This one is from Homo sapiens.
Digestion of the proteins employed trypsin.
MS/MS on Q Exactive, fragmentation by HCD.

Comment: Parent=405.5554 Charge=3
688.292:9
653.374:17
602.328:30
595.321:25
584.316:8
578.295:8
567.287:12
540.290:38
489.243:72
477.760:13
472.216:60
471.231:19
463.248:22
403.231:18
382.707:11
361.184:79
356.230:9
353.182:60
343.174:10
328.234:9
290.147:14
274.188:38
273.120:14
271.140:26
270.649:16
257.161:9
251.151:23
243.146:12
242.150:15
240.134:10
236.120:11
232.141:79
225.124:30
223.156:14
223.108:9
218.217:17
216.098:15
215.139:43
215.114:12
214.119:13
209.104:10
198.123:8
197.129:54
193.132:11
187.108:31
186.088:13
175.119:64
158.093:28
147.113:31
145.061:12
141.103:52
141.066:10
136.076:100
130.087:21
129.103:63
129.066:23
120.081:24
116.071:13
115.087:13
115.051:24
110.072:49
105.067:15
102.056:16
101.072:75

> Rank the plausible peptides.
ELQK(gg)LQEGR, firm, 99%

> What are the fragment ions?
imm Q 101.072 | a(1) 102.056 | y(1)-17 158.093 | y(1) 175.119 | y(2)-17 215.114 | a(2) 215.139 | b(2)-18 225.124 | y(2) 232.141 | y(4)-18^2+ 236.120 | y(3)-18 343.174 | b(3)-18 353.182 | y(3) 361.184 | y(4)-18 471.231 | y(4)-17 472.216 | y(7)-18^2+ 477.760 | y(4) 489.243 | y(5)-18 584.316 | b(4)-18 595.321 | y(5) 602.328

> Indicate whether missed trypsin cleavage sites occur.
No site was missed.

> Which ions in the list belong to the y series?
y1, y2, y3, y4 and y5.

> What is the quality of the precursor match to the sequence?
Expected m/z 405.5544; deviation +2.4 ppm.